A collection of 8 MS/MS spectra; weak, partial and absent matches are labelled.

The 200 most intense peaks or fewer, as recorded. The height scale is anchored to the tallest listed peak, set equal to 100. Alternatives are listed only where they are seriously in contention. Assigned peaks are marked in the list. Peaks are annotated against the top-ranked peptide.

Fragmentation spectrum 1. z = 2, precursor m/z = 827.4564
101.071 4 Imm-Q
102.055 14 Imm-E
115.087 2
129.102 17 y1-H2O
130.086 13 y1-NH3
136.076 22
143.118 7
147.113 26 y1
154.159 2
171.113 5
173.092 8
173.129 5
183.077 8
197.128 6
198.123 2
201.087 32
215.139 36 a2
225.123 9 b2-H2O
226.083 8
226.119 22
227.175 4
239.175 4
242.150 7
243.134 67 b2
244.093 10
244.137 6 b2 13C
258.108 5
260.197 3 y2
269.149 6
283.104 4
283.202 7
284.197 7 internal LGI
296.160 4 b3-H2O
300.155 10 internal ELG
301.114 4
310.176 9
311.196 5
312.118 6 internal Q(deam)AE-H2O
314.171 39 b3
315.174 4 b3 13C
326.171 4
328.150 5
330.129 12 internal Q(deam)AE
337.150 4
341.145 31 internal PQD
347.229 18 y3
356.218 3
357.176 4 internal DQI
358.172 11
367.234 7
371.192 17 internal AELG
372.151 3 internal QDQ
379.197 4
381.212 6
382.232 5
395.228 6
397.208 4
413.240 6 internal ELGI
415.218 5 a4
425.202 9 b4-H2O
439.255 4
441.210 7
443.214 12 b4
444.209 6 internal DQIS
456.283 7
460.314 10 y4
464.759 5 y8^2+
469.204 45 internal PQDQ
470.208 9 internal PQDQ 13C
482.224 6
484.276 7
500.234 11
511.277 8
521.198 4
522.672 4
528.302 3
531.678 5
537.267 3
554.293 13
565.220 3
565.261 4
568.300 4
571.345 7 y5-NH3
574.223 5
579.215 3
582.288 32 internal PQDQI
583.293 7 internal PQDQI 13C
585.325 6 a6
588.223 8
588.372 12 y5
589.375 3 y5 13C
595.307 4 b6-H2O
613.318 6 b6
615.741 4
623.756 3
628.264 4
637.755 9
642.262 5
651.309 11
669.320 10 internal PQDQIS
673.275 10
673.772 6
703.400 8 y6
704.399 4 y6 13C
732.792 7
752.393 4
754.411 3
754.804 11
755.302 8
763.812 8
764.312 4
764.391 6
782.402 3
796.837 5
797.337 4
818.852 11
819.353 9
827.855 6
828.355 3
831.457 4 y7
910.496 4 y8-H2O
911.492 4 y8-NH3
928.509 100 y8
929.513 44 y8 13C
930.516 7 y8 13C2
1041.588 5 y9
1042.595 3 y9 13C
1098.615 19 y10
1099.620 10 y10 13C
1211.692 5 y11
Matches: {"LQ(deam)AELGIPQDQISIK": "very strong, 99%"}
Error: -0.2 ppm | Measured neutral mass: 1652.898 Da

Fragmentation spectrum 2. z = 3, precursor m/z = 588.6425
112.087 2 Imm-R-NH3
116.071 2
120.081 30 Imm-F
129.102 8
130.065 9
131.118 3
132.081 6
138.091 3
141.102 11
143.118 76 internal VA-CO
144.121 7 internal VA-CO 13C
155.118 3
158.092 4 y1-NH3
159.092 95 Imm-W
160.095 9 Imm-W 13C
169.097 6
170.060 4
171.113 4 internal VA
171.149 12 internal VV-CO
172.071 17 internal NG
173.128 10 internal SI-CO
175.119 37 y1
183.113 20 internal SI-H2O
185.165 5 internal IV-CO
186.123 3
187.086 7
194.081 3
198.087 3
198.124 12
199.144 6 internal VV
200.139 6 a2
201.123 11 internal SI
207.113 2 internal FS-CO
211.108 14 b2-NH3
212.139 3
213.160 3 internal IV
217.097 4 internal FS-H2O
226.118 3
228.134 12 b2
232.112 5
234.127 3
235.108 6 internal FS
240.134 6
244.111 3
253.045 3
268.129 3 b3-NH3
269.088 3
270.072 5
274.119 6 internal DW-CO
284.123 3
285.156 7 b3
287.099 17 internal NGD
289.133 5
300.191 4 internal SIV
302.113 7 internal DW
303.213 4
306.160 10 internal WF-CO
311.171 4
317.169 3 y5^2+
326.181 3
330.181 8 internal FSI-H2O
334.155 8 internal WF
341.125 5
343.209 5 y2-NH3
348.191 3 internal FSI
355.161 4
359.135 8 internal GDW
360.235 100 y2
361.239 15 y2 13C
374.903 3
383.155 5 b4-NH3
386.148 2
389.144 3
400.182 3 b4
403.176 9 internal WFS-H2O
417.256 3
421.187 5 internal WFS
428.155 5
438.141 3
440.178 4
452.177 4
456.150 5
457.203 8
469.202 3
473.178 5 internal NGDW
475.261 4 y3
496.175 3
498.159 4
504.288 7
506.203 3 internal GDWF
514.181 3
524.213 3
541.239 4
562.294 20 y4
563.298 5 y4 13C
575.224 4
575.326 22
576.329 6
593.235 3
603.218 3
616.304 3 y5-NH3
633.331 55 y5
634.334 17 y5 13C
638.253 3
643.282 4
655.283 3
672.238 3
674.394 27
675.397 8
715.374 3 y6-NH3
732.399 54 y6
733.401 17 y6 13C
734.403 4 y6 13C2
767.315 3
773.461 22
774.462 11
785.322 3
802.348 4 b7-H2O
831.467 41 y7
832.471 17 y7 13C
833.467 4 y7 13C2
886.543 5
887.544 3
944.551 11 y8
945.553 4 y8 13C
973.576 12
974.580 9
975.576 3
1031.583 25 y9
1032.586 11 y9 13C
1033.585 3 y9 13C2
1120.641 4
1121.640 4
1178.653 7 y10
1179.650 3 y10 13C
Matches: {"LNGDWFSIVVASDK(cam)R": "moderate, 75%", "something else": "very weak, 25%"}
Measured neutral mass: 1762.906 Da

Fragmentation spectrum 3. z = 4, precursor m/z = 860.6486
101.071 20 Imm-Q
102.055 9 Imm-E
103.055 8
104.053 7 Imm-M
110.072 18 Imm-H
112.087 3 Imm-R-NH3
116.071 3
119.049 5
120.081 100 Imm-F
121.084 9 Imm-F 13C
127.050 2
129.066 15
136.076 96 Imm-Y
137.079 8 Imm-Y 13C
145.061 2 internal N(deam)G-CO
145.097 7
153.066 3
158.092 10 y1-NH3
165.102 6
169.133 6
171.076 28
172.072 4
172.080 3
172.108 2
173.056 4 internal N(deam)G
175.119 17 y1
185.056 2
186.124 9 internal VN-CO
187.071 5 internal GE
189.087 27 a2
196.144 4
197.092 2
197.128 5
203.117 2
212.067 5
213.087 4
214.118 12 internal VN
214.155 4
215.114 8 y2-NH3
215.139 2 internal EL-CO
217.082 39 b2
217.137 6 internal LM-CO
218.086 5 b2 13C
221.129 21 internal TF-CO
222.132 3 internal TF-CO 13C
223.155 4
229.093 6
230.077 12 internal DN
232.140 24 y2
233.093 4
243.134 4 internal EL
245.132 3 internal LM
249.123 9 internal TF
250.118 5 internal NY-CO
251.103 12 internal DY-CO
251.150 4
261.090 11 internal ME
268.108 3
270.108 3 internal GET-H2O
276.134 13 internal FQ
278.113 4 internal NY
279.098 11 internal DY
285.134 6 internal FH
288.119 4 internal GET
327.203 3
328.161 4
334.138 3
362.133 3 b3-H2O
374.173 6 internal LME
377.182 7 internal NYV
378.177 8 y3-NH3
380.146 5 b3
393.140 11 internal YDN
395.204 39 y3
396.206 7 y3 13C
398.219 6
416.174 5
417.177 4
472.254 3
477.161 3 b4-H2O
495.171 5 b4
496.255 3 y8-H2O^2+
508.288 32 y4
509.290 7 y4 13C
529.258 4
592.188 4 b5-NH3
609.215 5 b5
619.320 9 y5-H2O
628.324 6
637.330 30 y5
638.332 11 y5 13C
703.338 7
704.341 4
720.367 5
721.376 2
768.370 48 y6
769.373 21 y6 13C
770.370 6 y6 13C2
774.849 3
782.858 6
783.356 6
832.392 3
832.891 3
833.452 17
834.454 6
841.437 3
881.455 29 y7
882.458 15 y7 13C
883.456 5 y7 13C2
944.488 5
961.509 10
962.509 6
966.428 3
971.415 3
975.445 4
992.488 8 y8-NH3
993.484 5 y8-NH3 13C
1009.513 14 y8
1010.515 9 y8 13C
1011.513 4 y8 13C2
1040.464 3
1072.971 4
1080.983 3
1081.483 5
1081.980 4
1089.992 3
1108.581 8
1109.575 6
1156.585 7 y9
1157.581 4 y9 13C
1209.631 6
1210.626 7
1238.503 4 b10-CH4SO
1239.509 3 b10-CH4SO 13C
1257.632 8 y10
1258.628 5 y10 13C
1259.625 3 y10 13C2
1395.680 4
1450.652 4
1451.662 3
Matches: {"TDYDNYVM(ox)FHHVNVKN(deam)GETFQLMELYGR at M+2": "moderate, 65%", "TDYDNYVM(ox)FHHVN(deam)VKNGETFQLMELYGR at M+2": "very weak, 15%", "TDYDNYVM(ox)FHHVNVKNGETFQLMELYGR at M+3": "very weak, 10%"}
Measured neutral mass: 3438.565 Da (M+2 peak)

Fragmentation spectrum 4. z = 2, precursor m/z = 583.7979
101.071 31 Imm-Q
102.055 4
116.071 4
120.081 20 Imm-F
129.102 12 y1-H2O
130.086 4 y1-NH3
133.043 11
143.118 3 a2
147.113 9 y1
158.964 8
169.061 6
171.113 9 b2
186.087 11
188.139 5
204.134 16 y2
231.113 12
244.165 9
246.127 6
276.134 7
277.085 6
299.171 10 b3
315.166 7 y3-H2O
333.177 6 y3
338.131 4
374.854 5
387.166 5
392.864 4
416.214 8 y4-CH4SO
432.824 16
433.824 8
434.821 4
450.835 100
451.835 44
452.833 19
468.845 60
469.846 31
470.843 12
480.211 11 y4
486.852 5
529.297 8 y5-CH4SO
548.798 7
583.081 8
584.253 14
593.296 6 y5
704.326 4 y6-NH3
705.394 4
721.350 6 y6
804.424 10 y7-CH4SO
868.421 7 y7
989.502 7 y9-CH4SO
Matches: {"IGQFQLM(ox)Q(deam)GK": "very strong, 99%"}
Error: +0.9 ppm | Measured neutral mass: 1165.581 Da

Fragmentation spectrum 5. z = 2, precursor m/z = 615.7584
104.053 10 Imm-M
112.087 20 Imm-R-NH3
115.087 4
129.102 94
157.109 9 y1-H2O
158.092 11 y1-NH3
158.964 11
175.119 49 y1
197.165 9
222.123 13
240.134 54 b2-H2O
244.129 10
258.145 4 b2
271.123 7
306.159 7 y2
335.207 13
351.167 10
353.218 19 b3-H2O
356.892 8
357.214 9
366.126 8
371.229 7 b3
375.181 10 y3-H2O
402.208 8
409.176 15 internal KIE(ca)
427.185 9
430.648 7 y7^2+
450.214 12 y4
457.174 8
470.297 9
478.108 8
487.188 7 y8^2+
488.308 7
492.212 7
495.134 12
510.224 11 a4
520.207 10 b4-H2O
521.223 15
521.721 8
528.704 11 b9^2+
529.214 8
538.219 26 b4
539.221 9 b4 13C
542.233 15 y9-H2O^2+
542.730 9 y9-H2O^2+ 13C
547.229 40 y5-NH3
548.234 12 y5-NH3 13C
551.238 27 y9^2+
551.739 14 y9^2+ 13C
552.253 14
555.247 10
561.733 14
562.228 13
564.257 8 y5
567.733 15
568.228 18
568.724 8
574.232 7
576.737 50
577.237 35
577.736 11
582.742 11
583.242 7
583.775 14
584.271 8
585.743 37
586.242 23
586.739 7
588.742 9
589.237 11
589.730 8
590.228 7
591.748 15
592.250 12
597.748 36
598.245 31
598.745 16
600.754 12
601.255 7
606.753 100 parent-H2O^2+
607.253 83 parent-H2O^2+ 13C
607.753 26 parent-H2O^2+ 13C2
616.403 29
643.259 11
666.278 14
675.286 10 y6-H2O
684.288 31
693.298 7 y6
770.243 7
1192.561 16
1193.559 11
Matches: {"EKIEENGSMR plus a calcium ion in place of two protons (+37.947 Da), site not determined": "strong, 90%"}
Measured neutral mass: 1229.502 Da

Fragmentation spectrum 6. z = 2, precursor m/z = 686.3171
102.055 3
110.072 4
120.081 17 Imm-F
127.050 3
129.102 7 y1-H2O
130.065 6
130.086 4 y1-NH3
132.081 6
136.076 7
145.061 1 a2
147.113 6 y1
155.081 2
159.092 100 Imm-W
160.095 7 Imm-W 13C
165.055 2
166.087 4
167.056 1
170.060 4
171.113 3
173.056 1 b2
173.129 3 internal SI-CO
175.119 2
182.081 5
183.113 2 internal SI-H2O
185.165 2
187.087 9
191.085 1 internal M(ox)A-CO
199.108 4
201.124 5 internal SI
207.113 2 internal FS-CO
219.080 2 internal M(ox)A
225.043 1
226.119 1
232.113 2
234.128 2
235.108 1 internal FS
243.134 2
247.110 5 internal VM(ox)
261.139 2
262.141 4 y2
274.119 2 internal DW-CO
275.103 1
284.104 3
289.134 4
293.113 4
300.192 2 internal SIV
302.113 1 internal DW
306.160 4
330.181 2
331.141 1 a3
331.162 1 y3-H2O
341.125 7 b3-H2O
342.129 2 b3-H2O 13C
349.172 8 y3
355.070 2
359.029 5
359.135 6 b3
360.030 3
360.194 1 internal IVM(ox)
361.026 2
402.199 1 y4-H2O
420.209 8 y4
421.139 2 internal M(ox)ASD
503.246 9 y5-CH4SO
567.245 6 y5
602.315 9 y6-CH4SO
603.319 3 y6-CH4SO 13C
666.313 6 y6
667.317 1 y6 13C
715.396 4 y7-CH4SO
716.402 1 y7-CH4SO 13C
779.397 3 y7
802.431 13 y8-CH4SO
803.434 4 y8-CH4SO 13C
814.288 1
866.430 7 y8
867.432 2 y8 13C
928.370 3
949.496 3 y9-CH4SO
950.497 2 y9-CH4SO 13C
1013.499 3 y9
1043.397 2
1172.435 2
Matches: {"GDWFSIVM(ox)ASDK": "very strong, 99%"}
Error: +1.5 ppm | Measured neutral mass: 1370.620 Da

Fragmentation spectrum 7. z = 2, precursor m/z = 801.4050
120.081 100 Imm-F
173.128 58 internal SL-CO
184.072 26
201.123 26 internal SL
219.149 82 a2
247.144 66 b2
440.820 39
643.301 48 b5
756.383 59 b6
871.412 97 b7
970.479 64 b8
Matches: {"VFMQHIDVLENSLG": "strong, 85%", "something else": "very weak, 15%"}
Error: +2.2 ppm | Measured neutral mass: 1600.795 Da

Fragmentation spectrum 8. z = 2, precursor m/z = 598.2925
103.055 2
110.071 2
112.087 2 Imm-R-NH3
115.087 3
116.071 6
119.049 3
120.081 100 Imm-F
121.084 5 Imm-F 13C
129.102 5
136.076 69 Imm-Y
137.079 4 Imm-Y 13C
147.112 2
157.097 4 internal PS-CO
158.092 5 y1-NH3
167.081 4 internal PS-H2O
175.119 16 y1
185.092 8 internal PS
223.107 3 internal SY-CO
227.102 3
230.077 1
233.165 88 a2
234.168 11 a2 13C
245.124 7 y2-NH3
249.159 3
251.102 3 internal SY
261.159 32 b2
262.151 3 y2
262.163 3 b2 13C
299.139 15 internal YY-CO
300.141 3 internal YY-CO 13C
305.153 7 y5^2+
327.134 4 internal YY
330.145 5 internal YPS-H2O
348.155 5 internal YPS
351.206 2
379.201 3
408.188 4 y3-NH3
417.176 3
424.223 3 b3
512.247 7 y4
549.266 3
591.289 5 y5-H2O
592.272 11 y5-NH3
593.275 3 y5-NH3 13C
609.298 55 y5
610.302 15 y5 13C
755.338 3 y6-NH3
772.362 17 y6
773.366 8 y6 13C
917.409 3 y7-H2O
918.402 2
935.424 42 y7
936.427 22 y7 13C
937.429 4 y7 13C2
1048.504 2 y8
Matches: {"FIYYPSYSR": "very strong, 99%"}
Error: -0.4 ppm | Measured neutral mass: 1194.570 Da

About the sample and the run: Sample: Rattus norvegicus. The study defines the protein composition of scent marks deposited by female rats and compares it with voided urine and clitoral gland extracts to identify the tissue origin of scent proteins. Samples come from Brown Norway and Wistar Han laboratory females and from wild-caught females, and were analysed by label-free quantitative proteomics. Digestion: trypsin.